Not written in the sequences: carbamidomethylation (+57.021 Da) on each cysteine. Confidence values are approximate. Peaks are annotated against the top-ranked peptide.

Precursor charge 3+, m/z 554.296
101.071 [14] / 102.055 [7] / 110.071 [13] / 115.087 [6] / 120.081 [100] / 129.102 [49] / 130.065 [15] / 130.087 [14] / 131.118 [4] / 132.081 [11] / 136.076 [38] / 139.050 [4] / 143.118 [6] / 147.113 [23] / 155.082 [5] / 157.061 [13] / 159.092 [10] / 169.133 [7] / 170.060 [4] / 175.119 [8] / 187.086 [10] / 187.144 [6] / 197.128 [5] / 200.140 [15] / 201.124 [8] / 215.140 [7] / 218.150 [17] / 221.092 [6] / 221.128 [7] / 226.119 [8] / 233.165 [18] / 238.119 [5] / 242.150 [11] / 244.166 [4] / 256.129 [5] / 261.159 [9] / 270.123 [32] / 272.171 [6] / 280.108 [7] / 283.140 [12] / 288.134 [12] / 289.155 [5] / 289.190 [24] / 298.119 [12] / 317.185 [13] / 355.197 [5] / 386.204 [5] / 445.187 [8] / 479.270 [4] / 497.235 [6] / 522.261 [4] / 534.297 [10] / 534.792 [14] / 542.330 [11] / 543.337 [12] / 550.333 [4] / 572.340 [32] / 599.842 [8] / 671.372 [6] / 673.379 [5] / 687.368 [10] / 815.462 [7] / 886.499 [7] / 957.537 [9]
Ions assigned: 101.071 [immonium Q]; 102.055 [a1]; 120.081 [immonium F]; 129.102 [y1-H2O]; 130.087 [y1-NH3]; 147.113 [y1]; 159.092 [immonium W]; 200.140 [y2-H2O]; 201.124 [y2-NH3]; 218.150 [y2]; 233.165 [FL-CO internal]; 238.119 [PSA-H2O internal]; 242.150 [LQ internal]; 256.129 [PSA internal]; 261.159 [FL internal]; 288.134 [a2]; 298.119 [b2-H2O]; 355.197 [PSAV internal]; 386.204 [AAKD internal]; 445.187 [b3-H2O]; 479.270 [y10²⁺]; 534.297 [y11-H2O²⁺]; 534.792 [y11-NH3²⁺]; 572.340 [y6]; 599.842 [y12²⁺]; 673.379 [y13²⁺]; 687.368 [y7]; 815.462 [y8]; 886.499 [y9]; 957.537 [y10]
Candidate: EWFLQAAKDPSAVAK
Estimated probability: 0.99
Not ruled out: none in contention
Theoretical neutral mass: 1659.8621 Da
Matched intensity: 58%
Backbone bonds with an ion: 9 of 14
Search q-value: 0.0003
Observed mass: 1659.866 Da
Stretches of unproven order: E1-W2, L4-Q5, P10-V13

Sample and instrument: Derived from Homo sapiens. The sample: clinical group: pseudoexfoliation glaucoma. Proteins were cut into peptides with trypsin. Which instrument and fragmentation? Q Exactive and HCD.